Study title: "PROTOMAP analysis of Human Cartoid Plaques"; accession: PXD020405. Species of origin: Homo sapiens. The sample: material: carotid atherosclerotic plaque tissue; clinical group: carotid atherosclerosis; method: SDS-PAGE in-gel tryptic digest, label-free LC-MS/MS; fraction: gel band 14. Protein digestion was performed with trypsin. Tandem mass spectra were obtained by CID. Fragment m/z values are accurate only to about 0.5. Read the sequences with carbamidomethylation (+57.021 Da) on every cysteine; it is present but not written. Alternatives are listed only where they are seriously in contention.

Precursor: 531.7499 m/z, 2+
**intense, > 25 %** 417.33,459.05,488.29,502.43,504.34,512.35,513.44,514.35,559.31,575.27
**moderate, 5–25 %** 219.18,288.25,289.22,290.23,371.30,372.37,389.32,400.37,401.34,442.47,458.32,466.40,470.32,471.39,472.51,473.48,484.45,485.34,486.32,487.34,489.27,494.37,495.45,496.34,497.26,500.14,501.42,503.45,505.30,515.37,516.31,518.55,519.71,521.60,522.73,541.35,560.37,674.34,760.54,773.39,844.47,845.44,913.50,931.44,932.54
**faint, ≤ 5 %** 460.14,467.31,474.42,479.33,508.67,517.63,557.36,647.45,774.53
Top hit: ATDAEADVASL - 0.99
Mods: none
Formula: C43H71N11O20
Monoisotopic mass: 1061.4877 Da
Mass error: -2.3 ppm
Matched intensity: 33%
Bonds covered: 7 of 10
Specificity: one end was not made by the enzyme
Marked peaks:
219.18: y2+
290.23: y3+
389.32: y4+
504.34: y5+
575.27: y6+
288.25: b3+
488.29: b5+
559.31: b6+
674.34: b7+
773.39: b8+
844.47: b9+
931.44: b10+
371.30: y4-H2O+
486.32: y5-H2O+
557.36: y6-H2O+
470.32: b5-H2O+
541.35: b6-H2O+
913.50: b10-H2O+
522.73: precursor-H2O++
489.27: b5+ 13C
505.30: y5+ 13C
560.37: b6+ 13C
774.53: b8+ 13C
845.44: b9+ 13C
932.54: b10+ 13C